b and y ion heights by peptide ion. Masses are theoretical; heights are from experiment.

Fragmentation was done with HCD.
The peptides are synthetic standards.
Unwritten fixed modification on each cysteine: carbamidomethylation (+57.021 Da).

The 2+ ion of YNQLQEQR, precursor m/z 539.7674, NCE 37
175.119	320	y1
278.114	450	b2
303.178	639	y2
406.172	190	b3
432.220	460	y3
519.256	20	b4
560.279	999	y4
673.363	879	y5
801.421	589	y6
915.464	270	y7

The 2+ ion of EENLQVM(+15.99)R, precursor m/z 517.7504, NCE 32
175.119	252	y1
259.092	202	b2
322.154	293	y2
373.135	111	b3
421.223	656	y3
549.281	999	y4
662.365	262	y5
776.408	414	y6

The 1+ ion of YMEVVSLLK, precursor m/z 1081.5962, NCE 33
147.113	140	y1
260.197	200	y2
295.111	400	b2
373.281	180	y3
424.154	999	b3
460.313	490	y4
523.222	619	b4
559.381	220	y5
622.291	130	b5
658.450	120	y6
709.323	120	b6
787.492	50	y7
822.407	70	b7

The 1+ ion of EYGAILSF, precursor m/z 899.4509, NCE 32
166.086	95	y1
253.118	358	y2
293.113	137	b2
350.135	610	b3
366.202	105	y3
421.172	999	b4
534.256	526	b5